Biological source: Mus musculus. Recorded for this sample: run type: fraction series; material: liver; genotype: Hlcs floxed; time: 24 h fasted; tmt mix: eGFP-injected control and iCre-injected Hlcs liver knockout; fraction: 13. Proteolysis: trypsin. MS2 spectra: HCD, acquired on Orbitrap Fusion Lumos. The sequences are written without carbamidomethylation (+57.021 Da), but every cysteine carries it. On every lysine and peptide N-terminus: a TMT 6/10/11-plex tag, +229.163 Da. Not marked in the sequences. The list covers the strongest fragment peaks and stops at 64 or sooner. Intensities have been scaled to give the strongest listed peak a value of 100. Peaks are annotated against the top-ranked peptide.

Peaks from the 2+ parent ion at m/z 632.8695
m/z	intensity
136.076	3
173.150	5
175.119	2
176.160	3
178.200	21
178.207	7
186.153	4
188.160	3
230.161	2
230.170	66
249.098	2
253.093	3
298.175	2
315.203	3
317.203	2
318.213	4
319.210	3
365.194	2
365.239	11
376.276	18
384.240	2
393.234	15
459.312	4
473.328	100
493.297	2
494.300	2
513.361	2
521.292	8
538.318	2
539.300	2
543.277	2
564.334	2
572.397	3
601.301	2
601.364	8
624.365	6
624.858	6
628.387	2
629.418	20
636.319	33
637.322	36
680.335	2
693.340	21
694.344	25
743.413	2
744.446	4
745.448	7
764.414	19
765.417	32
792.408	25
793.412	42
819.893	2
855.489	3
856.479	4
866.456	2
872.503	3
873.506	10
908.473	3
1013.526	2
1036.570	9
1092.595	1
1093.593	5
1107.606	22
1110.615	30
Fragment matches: y_1 +K 376.276, y_2 +P 473.328, y_3 +V 572.397, y_4 +G 629.418, y_5 +D 744.446, y_6 +Q 872.503, b_1 +Y 393.234, b_2 +Q 521.292, b_3 +D 636.319, b_4 +G 693.340, b_5 +V 792.408, a_1 365.239, a_2 493.297, a_5 764.414, imm Y 136.076, intact tag 230.170
First choice: YQDGVPK (near certain, 99%)
Molecular formula: C52[13C]8H95N11[15N]2O16; Error: +1.2 ppm; Share of listed intensity explained: 50%; Backbone bonds with an ion: 6 of 6; From protein: Carboxypeptidase Q (Cpq, Q9WVJ3); Taxon: Mus musculus; Order not fixed by the main ion series: none